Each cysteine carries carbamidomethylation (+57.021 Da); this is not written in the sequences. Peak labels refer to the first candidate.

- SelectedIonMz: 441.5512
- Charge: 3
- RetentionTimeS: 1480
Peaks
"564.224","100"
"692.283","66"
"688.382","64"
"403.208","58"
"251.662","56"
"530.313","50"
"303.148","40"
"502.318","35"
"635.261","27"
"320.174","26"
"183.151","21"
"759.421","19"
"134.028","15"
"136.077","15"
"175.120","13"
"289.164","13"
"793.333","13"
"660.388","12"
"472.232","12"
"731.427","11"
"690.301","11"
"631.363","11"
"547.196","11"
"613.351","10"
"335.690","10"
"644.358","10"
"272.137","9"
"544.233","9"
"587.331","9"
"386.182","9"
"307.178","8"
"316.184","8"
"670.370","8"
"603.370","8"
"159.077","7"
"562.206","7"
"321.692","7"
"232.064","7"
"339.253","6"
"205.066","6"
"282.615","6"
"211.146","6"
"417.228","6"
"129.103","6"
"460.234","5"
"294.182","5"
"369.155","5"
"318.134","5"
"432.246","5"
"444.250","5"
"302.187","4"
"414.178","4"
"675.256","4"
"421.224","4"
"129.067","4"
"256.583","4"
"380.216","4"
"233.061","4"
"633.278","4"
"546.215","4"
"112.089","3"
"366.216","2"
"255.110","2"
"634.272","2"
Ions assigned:
* 175.120 = y1
* 289.164 = y2
* 564.224 = y4
* 282.615 = y4(2+)
* 635.261 = y5
* 318.134 = y5(2+)
* 692.283 = y6
* 793.333 = y7
* 320.174 = b2
* 417.228 = b3
* 530.313 = b4
* 631.363 = b5
* 316.184 = b5(2+)
* 688.382 = b6
* 759.421 = b7
* 380.216 = b7(2+)
* 460.234 = b8(2+)
* 272.137 = y2-17
* 386.182 = y3-18
* 546.215 = y4-18
* 547.196 = y4-17
* 675.256 = y6-17
* 303.148 = b2-17
* 613.351 = b5-18
* 307.178 = b5-18(2+)
* 670.370 = b6-18
* 335.690 = b6-18(2+)
* 502.318 = a4
* 603.370 = a5
* 660.388 = a6
* 731.427 = a7
* 129.067 = int. GA
* 159.077 = int. TG
* 183.151 = int. PI-28
* 211.146 = int. PI
* 112.089 = immonium R-17
* 136.077 = immonium Y
Proposed sequence: YRPITGACN(+0.98)NR
Match confidence: very high
Modified residues: deamidation on N9
Chemical formula: C54H87N19O18S
Calculated monoisotopic mass: 1321.6197 Da
Mass error: +9.1 ppm
Backbone bonds with an ion: 9 of 10
From protein: Thyroid peroxidase (TPO, P07202)
Location: 151-161
Organism: Homo sapiens
Order taken from the database: Y1-R2

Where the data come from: Sample species: Homo sapiens. Protease for the digest: trypsin. How were the ions fragmented? By HCD.